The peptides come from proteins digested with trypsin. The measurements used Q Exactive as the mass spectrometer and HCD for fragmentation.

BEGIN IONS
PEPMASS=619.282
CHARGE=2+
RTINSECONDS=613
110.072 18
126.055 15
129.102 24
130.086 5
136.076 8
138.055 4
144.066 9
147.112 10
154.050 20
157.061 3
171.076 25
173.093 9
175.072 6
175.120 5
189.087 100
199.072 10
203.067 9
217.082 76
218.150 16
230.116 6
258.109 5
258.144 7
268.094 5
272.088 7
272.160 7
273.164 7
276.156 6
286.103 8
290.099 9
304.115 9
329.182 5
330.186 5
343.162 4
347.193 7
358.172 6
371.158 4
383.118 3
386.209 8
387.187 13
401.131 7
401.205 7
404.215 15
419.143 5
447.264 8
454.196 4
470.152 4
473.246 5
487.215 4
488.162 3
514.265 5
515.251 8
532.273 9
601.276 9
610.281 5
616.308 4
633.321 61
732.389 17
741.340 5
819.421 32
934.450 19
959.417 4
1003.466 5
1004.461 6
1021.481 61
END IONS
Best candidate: SESDSVTQQEK [99%]
Mods: none
Assignments: 147.112 [y(1)]; 276.156 [y(2)]; 404.215 [y(3)]; 532.273 [y(4)]; 633.321 [y(5)]; 732.389 [y(6)]; 819.421 [y(7)]; 934.450 [y(8)]; 1021.481 [y(9)]; 217.082 [b(2)]; 304.115 [b(3)]; 419.143 [b(4)]; 129.102 [y(1)-H2O]; 130.086 [y(1)-NH3]; 258.144 [y(2)-H2O]; 387.187 [y(3)-NH3]; 514.265 [y(4)-H2O]; 515.251 [y(4)-NH3]; 401.205 [y(7)-H2O 2+]; 1003.466 [y(9)-H2O]; 1004.461 [y(9)-NH3]; 199.072 [b(2)-H2O]; 286.103 [b(3)-H2O]; 401.131 [b(4)-H2O]; 488.162 [b(5)-H2O]; 189.087 [a(2)]; 610.281 [prec-H2O 2+]; 175.072 [SD-CO internal]; 203.067 [SD internal]; 230.116 [TQ internal]; 258.109 [QE internal]; 272.088 [SDS-H2O internal]; 290.099 [SDS internal]; 329.182 [VTQ internal]; 358.172 [TQQ internal]; 487.215 [TQQE internal]